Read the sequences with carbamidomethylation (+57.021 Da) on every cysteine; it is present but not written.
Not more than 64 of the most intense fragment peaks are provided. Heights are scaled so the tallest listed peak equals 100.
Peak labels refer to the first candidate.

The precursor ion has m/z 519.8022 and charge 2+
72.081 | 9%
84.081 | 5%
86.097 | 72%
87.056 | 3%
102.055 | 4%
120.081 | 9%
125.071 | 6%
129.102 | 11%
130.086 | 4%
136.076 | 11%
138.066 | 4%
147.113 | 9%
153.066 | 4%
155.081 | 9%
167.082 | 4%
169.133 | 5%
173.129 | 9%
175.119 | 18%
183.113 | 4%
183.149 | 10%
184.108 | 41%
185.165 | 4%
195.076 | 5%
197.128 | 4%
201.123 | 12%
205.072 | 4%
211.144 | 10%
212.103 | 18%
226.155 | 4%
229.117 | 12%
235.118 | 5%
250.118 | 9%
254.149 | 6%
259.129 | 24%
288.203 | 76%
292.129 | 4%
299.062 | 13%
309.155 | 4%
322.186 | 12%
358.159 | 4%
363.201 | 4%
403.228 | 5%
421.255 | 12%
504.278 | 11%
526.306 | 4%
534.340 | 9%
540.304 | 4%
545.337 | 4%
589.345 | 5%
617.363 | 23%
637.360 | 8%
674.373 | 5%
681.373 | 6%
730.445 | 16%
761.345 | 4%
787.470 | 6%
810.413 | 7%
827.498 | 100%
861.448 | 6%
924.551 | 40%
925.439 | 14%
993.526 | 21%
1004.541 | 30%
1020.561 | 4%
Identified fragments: {"86.097": "Imm-L/I", "87.056": "a1", "175.119": "y1", "183.149": "PL-CO internal", "184.108": "a2", "195.076": "b2-NH3", "201.123": "DI-CO internal", "211.144": "PL internal", "212.103": "b2", "229.117": "DI internal", "288.203": "y2", "292.129": "b3-NH3", "309.155": "b3", "403.228": "y3", "504.278": "y4", "540.304": "PLLTD internal", "617.363": "y5", "637.360": "PPLLTD internal", "730.445": "y6", "827.498": "y7", "924.551": "y8"}
Best candidate: NPPLLTDIR
Conf.: confident, 99%
Also possible: -
Formula: C46H79N13O14; Precursor mass error: +2.8 ppm; Matched intensity: 60%; Cleavages seen: 8 of 8; Observed mass: 1037.590 Da; Order taken from the database: none

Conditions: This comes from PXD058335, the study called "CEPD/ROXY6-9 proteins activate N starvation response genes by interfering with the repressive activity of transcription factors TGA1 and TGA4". Taxonomy: Arabidopsis thaliana. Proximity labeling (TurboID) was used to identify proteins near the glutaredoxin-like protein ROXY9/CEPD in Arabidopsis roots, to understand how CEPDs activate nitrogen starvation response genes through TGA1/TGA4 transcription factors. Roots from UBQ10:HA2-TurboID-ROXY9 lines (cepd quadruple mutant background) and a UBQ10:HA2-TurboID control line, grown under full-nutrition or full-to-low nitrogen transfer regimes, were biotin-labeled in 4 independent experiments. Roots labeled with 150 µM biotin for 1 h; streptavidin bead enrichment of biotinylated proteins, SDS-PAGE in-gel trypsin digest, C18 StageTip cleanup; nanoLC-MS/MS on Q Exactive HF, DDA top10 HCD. Sample conditions: strain: Col-0; material: root; treatment: biotin 150 µM, 1 h; extract: streptavidin pull-down of biotinylated proteins. Digestion of the proteins employed trypsin. The instrument used was Q Exactive HF. Peaks come from MaxQuant's processed lists, in which most multiply charged fragments are given as 1+.